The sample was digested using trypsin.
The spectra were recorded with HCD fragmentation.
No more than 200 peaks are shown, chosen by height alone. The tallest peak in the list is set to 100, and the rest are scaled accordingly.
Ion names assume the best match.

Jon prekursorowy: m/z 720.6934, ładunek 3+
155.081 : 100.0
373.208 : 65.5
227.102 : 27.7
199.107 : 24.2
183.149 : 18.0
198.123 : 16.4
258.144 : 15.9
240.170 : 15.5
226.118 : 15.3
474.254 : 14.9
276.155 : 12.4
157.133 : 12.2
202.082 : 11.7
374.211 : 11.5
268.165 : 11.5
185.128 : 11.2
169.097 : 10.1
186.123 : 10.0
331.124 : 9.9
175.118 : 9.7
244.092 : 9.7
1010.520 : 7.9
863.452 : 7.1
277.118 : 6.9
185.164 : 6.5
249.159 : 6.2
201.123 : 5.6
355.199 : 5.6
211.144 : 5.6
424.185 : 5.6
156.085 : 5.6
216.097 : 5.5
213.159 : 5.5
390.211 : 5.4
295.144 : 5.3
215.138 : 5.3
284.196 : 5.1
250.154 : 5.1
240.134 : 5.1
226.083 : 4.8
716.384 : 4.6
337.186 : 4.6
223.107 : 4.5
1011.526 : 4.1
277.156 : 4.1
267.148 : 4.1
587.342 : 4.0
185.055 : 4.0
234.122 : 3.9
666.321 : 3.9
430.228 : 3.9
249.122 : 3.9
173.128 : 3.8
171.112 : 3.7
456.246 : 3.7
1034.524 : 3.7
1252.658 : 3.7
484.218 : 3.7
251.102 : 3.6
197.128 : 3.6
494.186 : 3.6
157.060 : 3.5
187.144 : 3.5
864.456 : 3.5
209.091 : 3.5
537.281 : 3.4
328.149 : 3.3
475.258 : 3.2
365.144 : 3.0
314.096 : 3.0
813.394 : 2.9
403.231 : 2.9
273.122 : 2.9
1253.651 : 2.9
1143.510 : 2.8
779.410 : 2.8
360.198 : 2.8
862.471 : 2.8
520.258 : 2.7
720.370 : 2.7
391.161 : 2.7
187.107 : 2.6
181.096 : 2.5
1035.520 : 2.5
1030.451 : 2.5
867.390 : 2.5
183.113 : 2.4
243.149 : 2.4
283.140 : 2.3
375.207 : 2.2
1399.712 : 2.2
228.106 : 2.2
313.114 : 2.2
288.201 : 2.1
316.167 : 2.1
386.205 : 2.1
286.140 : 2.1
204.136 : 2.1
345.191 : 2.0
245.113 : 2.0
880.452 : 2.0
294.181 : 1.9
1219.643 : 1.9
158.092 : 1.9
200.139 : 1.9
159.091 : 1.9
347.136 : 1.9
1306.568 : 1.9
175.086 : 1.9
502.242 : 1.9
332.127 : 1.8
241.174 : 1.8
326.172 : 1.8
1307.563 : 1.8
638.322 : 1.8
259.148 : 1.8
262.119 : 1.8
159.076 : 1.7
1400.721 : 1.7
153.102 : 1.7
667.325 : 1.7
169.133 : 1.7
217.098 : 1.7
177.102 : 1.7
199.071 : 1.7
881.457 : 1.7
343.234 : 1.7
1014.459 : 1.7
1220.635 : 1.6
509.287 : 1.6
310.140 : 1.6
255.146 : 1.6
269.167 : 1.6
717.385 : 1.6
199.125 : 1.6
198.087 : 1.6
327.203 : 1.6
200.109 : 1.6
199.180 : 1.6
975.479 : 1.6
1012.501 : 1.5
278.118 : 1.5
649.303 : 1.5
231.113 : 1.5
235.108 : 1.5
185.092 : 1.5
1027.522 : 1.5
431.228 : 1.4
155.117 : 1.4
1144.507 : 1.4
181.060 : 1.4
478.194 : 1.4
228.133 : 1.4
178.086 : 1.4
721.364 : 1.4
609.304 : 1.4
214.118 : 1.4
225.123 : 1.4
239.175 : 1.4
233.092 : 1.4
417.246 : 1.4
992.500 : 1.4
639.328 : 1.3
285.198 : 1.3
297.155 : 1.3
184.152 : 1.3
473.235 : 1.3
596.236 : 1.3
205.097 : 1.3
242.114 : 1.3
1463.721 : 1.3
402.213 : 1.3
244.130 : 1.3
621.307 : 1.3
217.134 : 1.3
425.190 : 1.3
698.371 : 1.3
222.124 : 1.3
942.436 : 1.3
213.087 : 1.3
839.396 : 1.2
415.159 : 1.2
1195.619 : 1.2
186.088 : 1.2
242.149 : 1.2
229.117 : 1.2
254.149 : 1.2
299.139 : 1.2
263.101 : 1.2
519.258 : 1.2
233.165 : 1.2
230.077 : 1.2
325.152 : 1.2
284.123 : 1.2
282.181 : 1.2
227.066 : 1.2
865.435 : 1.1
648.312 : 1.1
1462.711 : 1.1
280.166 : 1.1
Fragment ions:
m/z 276.155: y2
m/z 373.208: y3
m/z 187.107: y3++
m/z 474.254: y4
m/z 587.342: y5
m/z 716.384: y6
m/z 863.452: y7
m/z 1010.520: y8
m/z 1252.658: y10
m/z 1399.712: y11
m/z 155.081: b2
m/z 268.165: b3
m/z 258.144: y2-H2O
m/z 355.199: y3-H2O
m/z 456.246: y4-H2O
m/z 229.117: y4-NH3++
m/z 698.371: y6-H2O
m/z 992.500: y8-H2O
m/z 813.394: y13-NH3++
m/z 250.154: b3-H2O
m/z 240.170: a3
m/z 171.112: TP-CO internal
m/z 177.102: FG-CO internal
m/z 181.096: TP-H2O internal
m/z 183.149: PI-CO internal
m/z 187.144: IT-CO internal
m/z 197.128: IT-H2O internal
m/z 199.107: TP internal
m/z 202.082: SN internal
m/z 205.097: FG internal
m/z 209.091: PE-H2O internal
m/z 211.144: PI internal
m/z 215.138: IT internal
m/z 216.097: NE-CO internal
m/z 223.107: YS-CO internal
m/z 226.083: NE-H2O internal
m/z 227.102: PE internal
m/z 233.092: YS-H2O internal
m/z 244.092: NE internal
m/z 249.122: EF-CO internal
m/z 249.159: IY-CO internal
m/z 251.102: YS internal
m/z 267.148: FF-CO internal
m/z 277.118: EF internal
m/z 277.156: IY internal
m/z 295.144: FF internal
m/z 310.140: TPE-H2O internal
m/z 313.114: SNE-H2O internal
m/z 328.149: TPE internal
m/z 331.124: SNE internal
m/z 347.136: YSN-H2O internal
m/z 365.144: YSN internal
m/z 390.211: FGK(cam) internal
m/z 391.161: NEF internal
m/z 424.185: FFE internal
m/z 478.194: SNEF internal
m/z 494.186: YSNE internal
m/z 519.258: EFGK(cam) internal
m/z 537.281: FGK(cam)F internal
m/z 609.304: K(cam)FFE internal
m/z 156.085: b2 isotope
m/z 184.152: PI-CO internal isotope
m/z 200.109: TP internal isotope
m/z 228.106: PE internal isotope
m/z 241.174: a3 isotope
m/z 259.148: y2-H2O isotope
m/z 269.167: b3 isotope
m/z 332.127: SNE internal isotope
m/z 374.211: y3 isotope
m/z 425.190: FFE internal isotope
m/z 475.258: y4 isotope
m/z 717.385: y6 isotope
m/z 864.456: y7 isotope
m/z 1011.526: y8 isotope
m/z 1253.651: y10 isotope
m/z 1400.721: y11 isotope
Proposed peptide: GPIYSNEFGK(cam)FFEITPEK [medium, 70%]